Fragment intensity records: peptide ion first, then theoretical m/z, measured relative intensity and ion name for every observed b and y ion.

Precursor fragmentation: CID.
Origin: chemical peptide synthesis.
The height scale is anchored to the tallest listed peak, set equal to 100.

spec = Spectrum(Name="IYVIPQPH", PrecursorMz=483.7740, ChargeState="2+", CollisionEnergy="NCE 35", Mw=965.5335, ions=[(253.130, 35, "y2"), (277.155, 61, "b2"), (345.700, 4, "y6(2+)"), (376.223, 59, "b3"), (381.188, 1, "y3"), (427.232, 3, "y7(2+)"), (478.241, 42, "y4"), (489.307, 6, "b4"), (591.325, 32, "y5"), (690.393, 100, "y6"), (714.419, 2, "b6"), (853.457, 2, "y7")])

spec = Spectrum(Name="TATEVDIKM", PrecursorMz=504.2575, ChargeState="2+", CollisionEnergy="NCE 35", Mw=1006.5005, ions=[(150.058, 7, "y1"), (173.092, 24, "b2"), (274.140, 5, "b3"), (278.153, 27, "y2"), (367.691, 2, "y6(2+)"), (391.237, 39, "y3"), (403.182, 11, "b4"), (418.215, 32, "y7(2+)"), (429.732, 20, "b8(2+)"), (453.734, 3, "y8(2+)"), (605.333, 30, "y5"), (617.278, 17, "b6"), (730.362, 32, "b7"), (734.375, 18, "y6"), (835.423, 100, "y7"), (858.457, 28, "b8"), (906.460, 2, "y8")])

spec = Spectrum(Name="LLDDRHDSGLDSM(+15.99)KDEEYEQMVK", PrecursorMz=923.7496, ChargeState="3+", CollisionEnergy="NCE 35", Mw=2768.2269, ions=[(377.222, 14, "y3"), (457.229, 5, "b4"), (505.280, 27, "y4"), (561.781, 9, "b10(2+)"), (613.330, 14, "b5"), (619.294, 41, "b11(2+)"), (634.323, 14, "y5"), (649.800, 14, "y10(2+)"), (662.810, 9, "b12(2+)"), (723.318, 9, "y11(2+)"), (736.328, 18, "b13(2+)"), (750.389, 36, "b6"), (766.834, 59, "y12(2+)"), (797.386, 41, "y6"), (800.375, 45, "b14(2+)"), (824.347, 18, "y13(2+)"), (857.889, 45, "b15(2+)"), (865.416, 100, "b7"), (880.890, 9, "y14(2+)"), (909.400, 18, "y15(2+)"), (952.448, 55, "b8"), (986.931, 27, "b17(2+)"), (1010.430, 14, "y17(2+)"), (1055.471, 50, "y8"), (1068.463, 9, "b18(2+)"), (1078.959, 9, "y18(2+)"), (1122.554, 18, "b10"), (1132.984, 41, "b19(2+)"), (1157.010, 23, "y19(2+)"), (1170.498, 77, "y9"), (1197.014, 50, "b20(2+)"), (1214.523, 5, "y20(2+)"), (1237.581, 95, "b11"), (1262.534, 50, "b21(2+)"), (1272.037, 14, "y21(2+)"), (1298.593, 36, "y10"), (1312.068, 59, "b22(2+)"), (1324.613, 9, "b12"), (1532.661, 5, "y12")])

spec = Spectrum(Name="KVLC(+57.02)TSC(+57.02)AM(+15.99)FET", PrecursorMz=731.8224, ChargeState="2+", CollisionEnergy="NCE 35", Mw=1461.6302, ions=[(249.108, 4, "y2"), (341.255, 8, "b3"), (345.186, 5, "b6(2+)"), (396.177, 5, "y3"), (425.202, 1, "b7(2+)"), (501.285, 7, "b4"), (534.238, 3, "b9(2+)"), (543.212, 4, "y4"), (602.333, 19, "b5"), (607.772, 15, "b10(2+)"), (614.249, 7, "y5"), (672.293, 100, "b11(2+)"), (689.365, 9, "b6"), (774.280, 4, "y6"), (849.396, 7, "b7"), (861.312, 7, "y7"), (920.433, 11, "b8"), (962.359, 6, "y8"), (1067.468, 27, "b9"), (1122.390, 9, "y9"), (1214.537, 14, "b10"), (1235.474, 4, "y10"), (1334.542, 2, "y11")])

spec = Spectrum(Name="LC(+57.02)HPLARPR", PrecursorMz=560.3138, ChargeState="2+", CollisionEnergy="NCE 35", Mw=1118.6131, ions=[(175.119, 7, "y1"), (254.620, 5, "b4(2+)"), (272.172, 17, "y2"), (274.122, 6, "b2"), (311.163, 1, "b5(2+)"), (346.681, 11, "b6(2+)"), (355.227, 21, "y6(2+)"), (411.181, 38, "b3"), (423.756, 41, "y7(2+)"), (424.732, 20, "b7(2+)"), (428.273, 13, "y3"), (473.258, 9, "b8(2+)"), (499.310, 17, "y4"), (503.772, 30, "y8(2+)"), (508.234, 18, "b4"), (612.394, 13, "y5"), (621.318, 12, "b5"), (692.355, 79, "b6"), (709.447, 100, "y6"), (846.506, 13, "y7"), (848.456, 20, "b7"), (945.509, 6, "b8")])

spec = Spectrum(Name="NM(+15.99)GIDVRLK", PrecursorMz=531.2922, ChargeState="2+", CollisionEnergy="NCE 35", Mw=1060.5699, ions=[(258.187, 2, "y4(2+)"), (260.197, 7, "y2"), (262.086, 33, "b2"), (319.107, 11, "b3"), (400.753, 9, "y7(2+)"), (401.697, 4, "b7(2+)"), (416.298, 20, "y3"), (432.191, 20, "b4"), (474.271, 31, "y8(2+)"), (515.366, 82, "y4"), (547.218, 36, "b5"), (630.393, 53, "y5"), (646.286, 4, "b6"), (743.477, 11, "y6"), (800.499, 100, "y7"), (802.388, 7, "b7"), (915.472, 13, "b8")])

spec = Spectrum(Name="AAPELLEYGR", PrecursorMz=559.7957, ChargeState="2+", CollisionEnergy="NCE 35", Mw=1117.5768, ions=[(395.204, 3, "y3"), (482.261, 3, "b5"), (488.759, 100, "y8(2+)"), (524.246, 6, "y4"), (595.345, 5, "b6"), (637.330, 5, "y5"), (724.388, 3, "b7"), (750.414, 2, "y6"), (887.451, 2, "b8"), (976.510, 3, "y8")])

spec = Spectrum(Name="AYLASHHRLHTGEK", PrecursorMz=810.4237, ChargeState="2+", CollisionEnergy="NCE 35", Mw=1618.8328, ions=[(235.108, 5, "b2"), (276.155, 2, "y2"), (333.177, 9, "y3"), (348.192, 4, "b3"), (390.693, 3, "b7(2+)"), (419.229, 2, "b4"), (434.225, 31, "y4"), (506.261, 7, "b5"), (571.283, 20, "y5"), (593.815, 21, "b10(2+)"), (601.313, 7, "y10(2+)"), (636.831, 17, "y11(2+)"), (643.320, 14, "b6"), (644.339, 5, "b11(2+)"), (672.850, 4, "b12(2+)"), (684.367, 41, "y6"), (693.373, 12, "y12(2+)"), (737.371, 100, "b13(2+)"), (774.905, 15, "y13(2+)"), (780.379, 41, "b7"), (840.469, 47, "y7"), (936.480, 29, "b8"), (977.528, 60, "y8"), (1049.564, 33, "b9"), (1114.586, 20, "y9"), (1186.623, 64, "b10"), (1201.619, 22, "y10"), (1272.656, 8, "y11"), (1287.671, 8, "b11"), (1344.692, 2, "b12"), (1473.735, 2, "b13")])

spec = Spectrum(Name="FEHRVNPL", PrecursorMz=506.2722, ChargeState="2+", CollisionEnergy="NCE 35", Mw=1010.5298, ions=[(229.155, 66, "y2"), (277.118, 11, "b2"), (343.198, 9, "y3"), (368.217, 100, "y6(2+)"), (392.198, 23, "b6(2+)"), (414.177, 9, "b3"), (432.738, 11, "y7(2+)"), (440.725, 38, "b7(2+)"), (442.266, 5, "y4"), (570.278, 10, "b4"), (598.367, 15, "y5"), (669.347, 16, "b5"), (735.426, 37, "y6"), (783.390, 80, "b6"), (864.469, 2, "y7")])

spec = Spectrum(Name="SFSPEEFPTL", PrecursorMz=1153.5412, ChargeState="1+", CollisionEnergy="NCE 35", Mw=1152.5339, ions=[(330.202, 4, "y3"), (477.271, 22, "y4"), (548.235, 2, "b5"), (606.313, 4, "y5"), (677.278, 11, "b6"), (824.346, 100, "b7"), (832.409, 62, "y7"), (919.441, 26, "y8"), (921.399, 7, "b8"), (1022.447, 16, "b9")])